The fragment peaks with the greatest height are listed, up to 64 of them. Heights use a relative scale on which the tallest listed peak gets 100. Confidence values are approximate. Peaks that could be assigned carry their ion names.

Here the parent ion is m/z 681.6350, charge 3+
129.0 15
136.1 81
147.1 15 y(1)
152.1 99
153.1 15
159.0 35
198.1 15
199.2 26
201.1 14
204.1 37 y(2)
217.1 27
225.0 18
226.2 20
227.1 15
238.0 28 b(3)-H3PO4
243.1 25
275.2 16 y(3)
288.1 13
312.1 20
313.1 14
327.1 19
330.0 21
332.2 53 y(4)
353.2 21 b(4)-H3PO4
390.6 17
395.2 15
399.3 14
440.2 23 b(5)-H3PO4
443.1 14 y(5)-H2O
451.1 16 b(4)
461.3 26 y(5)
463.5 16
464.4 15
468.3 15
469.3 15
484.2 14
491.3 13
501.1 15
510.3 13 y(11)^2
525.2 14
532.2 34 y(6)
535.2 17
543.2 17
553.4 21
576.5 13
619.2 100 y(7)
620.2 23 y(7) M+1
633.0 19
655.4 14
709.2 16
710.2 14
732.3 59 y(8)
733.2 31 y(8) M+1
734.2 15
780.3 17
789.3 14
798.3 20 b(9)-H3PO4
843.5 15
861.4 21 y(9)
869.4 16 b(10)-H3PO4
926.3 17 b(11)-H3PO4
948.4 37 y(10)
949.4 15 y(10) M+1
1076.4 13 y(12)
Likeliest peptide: S(ph)PADSLSSAAGASELSAEGAGK 98%
Modifications: phosphorylation on S1 | Precursor mass error: -0.5 ppm | Share of listed intensity explained: 44% | Organism: Mus musculus

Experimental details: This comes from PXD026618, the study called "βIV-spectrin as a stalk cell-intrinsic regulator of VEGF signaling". Sample from Mus musculus. The sample: material: endothelial cells; extract: phosphopeptide enrichment, TiO2. What were the spectra measured on? Orbitrap Fusion Lumos. Fragment masses are of low resolution, good to about 0.5 m/z.